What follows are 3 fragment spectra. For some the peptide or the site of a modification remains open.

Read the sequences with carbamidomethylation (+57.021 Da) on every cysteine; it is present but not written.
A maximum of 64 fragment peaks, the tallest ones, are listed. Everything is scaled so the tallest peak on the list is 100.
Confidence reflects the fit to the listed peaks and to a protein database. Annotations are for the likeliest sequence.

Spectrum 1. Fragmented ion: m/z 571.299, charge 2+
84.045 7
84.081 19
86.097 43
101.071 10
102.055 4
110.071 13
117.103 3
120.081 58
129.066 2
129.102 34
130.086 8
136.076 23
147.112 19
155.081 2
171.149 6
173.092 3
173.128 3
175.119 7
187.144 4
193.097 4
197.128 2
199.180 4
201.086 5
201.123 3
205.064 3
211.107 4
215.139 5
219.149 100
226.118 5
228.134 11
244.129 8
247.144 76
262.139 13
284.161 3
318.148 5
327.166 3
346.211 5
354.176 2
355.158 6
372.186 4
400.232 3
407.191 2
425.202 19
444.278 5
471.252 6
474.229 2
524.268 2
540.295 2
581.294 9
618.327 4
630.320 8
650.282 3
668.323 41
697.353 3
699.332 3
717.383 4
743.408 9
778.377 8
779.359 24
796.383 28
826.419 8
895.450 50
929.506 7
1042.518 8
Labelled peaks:
147.112: y1
262.139: y2
425.202: y3
524.268: y4
581.294: y5
668.323: y6
796.383: y7
895.450: y8
1042.518: y9
247.144: b2
346.211: b3
618.327: b6
129.102: y1-H2O
130.086: y1-NH3
244.129: y2-H2O
407.191: y3-H2O
778.377: y7-H2O
779.359: y7-NH3
219.149: a2
228.134: internal VQ
372.186: internal VQSG
84.045: imm(Q-NH3)
84.081: imm(K-NH3)
101.071: imm(Q)
120.081: imm(F)
136.076: imm(Y)
Leading candidate: VFVQSGVYDK
Reliability: high
Modified residues: none
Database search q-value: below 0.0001

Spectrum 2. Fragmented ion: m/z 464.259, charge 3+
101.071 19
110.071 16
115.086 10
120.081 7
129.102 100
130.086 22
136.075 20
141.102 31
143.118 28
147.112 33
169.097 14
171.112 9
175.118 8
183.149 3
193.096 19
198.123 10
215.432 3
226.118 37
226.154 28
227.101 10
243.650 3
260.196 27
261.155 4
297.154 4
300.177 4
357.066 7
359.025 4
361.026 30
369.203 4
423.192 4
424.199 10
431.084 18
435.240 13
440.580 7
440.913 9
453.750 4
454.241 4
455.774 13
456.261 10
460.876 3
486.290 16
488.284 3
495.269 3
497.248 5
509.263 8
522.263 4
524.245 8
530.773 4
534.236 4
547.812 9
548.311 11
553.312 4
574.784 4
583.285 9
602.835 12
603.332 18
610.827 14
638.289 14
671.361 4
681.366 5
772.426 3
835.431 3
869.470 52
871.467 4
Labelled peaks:
147.112: y1
260.196: y2
486.290: y4
243.650: y4++
671.361: y6
772.426: y7
869.470: y8
435.240: y8++
547.812: y10++
440.580: y12+++
169.097: b2
297.154: b3
129.102: y1-H2O
130.086: y1-NH3
602.835: y11-H2O++
603.332: y11-NH3++
141.102: a2
101.071: imm(Q)
440.913: y12+++ 13C
548.311: y10++ 13C
Leading candidate: APQPKPTANPEIK
Reliability: high
Modified residues: none
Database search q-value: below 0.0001

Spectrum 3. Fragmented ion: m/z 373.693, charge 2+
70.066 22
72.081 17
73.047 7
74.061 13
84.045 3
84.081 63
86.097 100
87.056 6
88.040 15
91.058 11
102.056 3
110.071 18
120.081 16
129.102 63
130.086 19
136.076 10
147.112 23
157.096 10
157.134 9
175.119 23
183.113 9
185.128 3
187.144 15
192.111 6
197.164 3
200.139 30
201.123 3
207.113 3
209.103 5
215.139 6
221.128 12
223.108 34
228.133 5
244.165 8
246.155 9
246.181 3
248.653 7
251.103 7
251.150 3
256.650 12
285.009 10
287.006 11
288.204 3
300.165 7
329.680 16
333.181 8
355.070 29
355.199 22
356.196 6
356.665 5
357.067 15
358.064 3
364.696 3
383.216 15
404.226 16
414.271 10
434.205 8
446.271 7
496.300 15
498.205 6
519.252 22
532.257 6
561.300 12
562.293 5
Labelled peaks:
175.119: y1
246.155: y2
404.226: y4
519.252: y5
228.133: b2
87.056: a1
200.139: a2
86.097: imm(L/I)
88.040: imm(D)
Leading candidate: NLDASAR
Reliability: medium
Next best: NLDAASR (very low)
Different peptides fit this precursor.

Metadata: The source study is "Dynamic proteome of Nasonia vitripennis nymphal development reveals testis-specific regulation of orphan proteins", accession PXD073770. The sample originates from Nasonia vitripennis. The protease here was trypsin. Analysis was carried out on Q Exactive HF.